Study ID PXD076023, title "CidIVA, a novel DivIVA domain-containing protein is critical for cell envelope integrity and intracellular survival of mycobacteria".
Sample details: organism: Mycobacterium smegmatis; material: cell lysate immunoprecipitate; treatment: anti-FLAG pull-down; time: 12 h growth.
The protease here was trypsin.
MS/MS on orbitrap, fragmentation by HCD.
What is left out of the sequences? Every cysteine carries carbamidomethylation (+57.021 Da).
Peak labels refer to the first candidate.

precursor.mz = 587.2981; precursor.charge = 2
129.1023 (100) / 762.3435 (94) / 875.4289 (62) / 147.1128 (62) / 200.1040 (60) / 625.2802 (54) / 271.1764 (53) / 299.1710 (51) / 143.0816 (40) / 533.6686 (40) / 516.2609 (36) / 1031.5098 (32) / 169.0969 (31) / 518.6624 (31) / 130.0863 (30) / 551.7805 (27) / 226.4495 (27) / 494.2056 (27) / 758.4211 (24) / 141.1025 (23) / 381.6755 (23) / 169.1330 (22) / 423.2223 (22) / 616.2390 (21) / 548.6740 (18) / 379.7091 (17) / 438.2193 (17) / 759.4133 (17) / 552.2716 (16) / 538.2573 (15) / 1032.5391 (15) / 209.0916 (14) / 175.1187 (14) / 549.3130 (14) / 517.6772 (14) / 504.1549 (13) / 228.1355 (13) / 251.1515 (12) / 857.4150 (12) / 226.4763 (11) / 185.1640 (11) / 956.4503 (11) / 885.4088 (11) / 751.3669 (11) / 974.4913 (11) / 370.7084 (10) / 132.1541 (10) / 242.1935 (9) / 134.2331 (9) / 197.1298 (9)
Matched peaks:
147.1128,y1
423.2223,y3
538.2573,y4
625.2802,y5
762.3435,y6
381.6755,y6^2
875.4289,y7
438.2193,y7^2
974.4913,y8
1031.5098,y9
516.2609,y9^2
551.7805,y10^2
143.0816,b2
200.1040,b3
299.1710,b4
549.3130,b6
751.3669,b8
129.1023,y1-H2O
130.0863,y1-NH3
857.4150,y7-H2O
271.1764,a4
228.1355,internal AGV
251.1515,internal IH
ID: AAGVIHSDFEK [99%]
PTMs: none; Error: -0.8 ppm; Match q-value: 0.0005; Measured neutral mass: 1172.582 Da